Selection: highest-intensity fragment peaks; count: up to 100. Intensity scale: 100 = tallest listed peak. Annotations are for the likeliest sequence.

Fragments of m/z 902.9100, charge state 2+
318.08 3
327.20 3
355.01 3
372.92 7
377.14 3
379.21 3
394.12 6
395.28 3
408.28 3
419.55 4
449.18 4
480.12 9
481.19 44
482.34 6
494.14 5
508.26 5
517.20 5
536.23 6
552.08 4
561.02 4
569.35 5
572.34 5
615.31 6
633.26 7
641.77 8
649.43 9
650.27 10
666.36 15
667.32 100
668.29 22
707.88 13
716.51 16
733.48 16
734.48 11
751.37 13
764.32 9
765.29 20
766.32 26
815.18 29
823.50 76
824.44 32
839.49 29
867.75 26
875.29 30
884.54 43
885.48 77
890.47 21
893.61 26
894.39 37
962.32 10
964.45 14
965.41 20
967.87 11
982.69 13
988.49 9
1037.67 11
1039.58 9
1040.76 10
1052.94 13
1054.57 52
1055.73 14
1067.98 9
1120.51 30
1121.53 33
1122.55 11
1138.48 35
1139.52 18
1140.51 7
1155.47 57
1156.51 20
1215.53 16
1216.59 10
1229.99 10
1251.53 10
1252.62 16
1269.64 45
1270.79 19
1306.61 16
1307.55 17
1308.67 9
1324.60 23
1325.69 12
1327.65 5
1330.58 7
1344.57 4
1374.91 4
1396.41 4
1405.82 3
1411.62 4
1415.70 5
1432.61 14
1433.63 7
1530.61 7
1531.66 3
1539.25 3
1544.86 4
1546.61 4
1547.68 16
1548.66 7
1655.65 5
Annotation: 667.32: y5; 823.50: y7; 1155.47: y10; 1054.57: y9; 1269.64: y11; 481.19: y4; 1138.48: b11; 1121.53: b11-NH3; 824.44: y7 isotope; 1120.51: b11-H2O; 766.32: y6; 1324.60: b12; 668.29: y5 isotope; 965.41: b9-NH3; 1156.51: y10 isotope; 1270.79: y11 isotope; 1139.52: b11 isotope; 1307.55: b12-NH3; 1252.62: y11-NH3; 1547.68: y13; 1306.61: b12-H2O; 733.48: b7-H2O; 964.45: b9-H2O; 1055.73: y9 isotope; 1432.61: y12; 751.37: b7; 1325.69: b12 isotope; 1122.55: b11-NH3 isotope; 650.27: b6; 1251.53: y11-H2O; 1308.67: b12-NH3 isotope; 1039.58: b10; 1548.66: y13 isotope; 1433.63: y12 isotope; 633.26: b6-NH3; 1530.61: y13-NH3; 394.12: y3; 536.23: b5; 482.34: y4 isotope; 1415.70: y12-NH3; 508.26: a5; 1411.62: b13; 377.14: y3-NH3; 1531.66: y13-NH3 isotope; 355.01: b4-H2O
Rank 1: SAVDYNTC[Carbamidomethyl]AGVWSQDK[Label:2H(4)] (prob. 99%)
Modifications: carbamidomethylation on C8 and a SILAC label on K16; Formula: C76H109[2H]4N21O28S; Monoisotopic mass: 1803.8036 Da; Precursor error: +1.0 ppm; Share of listed intensity explained: 58%; Protein: YTH domain-containing family protein 2 (YTHDF2, Q9Y5A9); Position in protein: 475-490; Taxon: Homo sapiens

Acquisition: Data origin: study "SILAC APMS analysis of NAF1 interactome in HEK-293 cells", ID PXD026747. Sample species: Homo sapiens. The sample: strain: Flp-In T-REx 293; material: cells; time: 3 h induction. Protease used: trypsin. Tandem mass spectra were obtained on LTQ Orbitrap Elite. Fragment masses are of low resolution, good to about 0.5 m/z.